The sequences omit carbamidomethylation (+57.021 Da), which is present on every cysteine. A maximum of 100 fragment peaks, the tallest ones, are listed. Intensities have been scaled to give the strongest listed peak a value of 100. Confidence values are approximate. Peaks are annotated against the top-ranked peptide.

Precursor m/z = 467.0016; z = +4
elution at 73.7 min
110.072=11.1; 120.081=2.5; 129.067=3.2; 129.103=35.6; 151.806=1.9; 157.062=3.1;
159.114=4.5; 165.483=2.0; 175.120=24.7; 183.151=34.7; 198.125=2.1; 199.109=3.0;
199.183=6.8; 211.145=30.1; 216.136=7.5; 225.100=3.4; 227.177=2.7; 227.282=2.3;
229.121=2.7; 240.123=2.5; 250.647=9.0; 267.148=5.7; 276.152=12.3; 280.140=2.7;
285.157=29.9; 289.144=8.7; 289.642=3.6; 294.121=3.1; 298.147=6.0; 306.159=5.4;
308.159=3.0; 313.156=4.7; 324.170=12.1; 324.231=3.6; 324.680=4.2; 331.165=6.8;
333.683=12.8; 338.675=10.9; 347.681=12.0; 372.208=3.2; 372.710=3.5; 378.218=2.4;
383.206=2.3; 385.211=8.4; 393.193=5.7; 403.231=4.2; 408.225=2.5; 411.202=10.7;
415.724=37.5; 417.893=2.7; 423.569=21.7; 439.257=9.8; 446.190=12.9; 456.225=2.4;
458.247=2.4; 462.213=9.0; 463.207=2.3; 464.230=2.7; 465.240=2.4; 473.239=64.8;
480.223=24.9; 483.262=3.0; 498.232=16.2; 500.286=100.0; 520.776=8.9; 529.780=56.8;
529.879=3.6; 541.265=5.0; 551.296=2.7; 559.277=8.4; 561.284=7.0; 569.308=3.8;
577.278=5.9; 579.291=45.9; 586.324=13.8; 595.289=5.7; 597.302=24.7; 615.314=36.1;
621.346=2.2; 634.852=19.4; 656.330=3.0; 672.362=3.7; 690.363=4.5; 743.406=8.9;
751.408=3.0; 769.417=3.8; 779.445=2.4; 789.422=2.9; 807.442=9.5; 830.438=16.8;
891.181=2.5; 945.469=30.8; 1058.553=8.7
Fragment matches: {"y1": 175.120, "y3": 403.231, "y4": 500.286, "y4++": 250.647, "y5": 615.314, "y5++": 308.159, "y6": 743.406, "y6++": 372.208, "y7": 830.438, "y7++": 415.724, "y8": 945.469, "y8++": 473.239, "y9": 1058.553, "y9++": 529.780, "y10++": 586.324, "y11++": 634.852, "y11+++": 423.569, "b3": 324.170, "b4": 411.202, "b5": 498.232, "b6": 597.302, "b7++": 347.681, "b8": 807.442, "y4-NH3": 483.262, "y8-H2O++": 464.230, "y9-H2O++": 520.776, "b3-H2O": 306.159, "b4-H2O": 393.193, "b5-H2O": 480.223, "b6-H2O": 579.291, "b7-H2O++": 338.675, "b8-H2O": 789.422, "a2": 159.114, "a4": 383.206, "a6": 569.308, "a8": 779.445, "internal PL-CO": 183.151, "internal SK-H2O": 198.125, "internal LL-CO": 199.183, "internal PL": 211.145, "internal SK": 216.136, "internal HS": 225.100, "internal LL": 227.177, "internal LN(deam)": 229.121, "internal PLL": 324.231, "internal N(deam)SK": 331.165, "internal PLLN(deam)": 439.257, "internal N(deam)SKD": 446.190, "Imm-H": 110.072}
Best candidate: SVHSSVPLLN(deam)SKDPIDR (firm)
Modified residues: deamidation on N10 | Chemical formula: C80H133N23O28 | Calculated mass: 1863.9690 Da | Bonds covered: 13 of 16 | Protein match: Acetyl-CoA carboxylase 1 (ACACA, Q13085) | Species: Homo sapiens | Measured neutral mass: 1863.977 Da

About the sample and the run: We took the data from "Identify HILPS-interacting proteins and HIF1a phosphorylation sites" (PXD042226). Biological source: Homo sapiens. The sample: material: RNA pull-down eluate; treatment: bait: biotinylated antisense HILPS RNA (control). Proteins were subjected to digestion with trypsin. These are HCD spectra acquired on Q Exactive.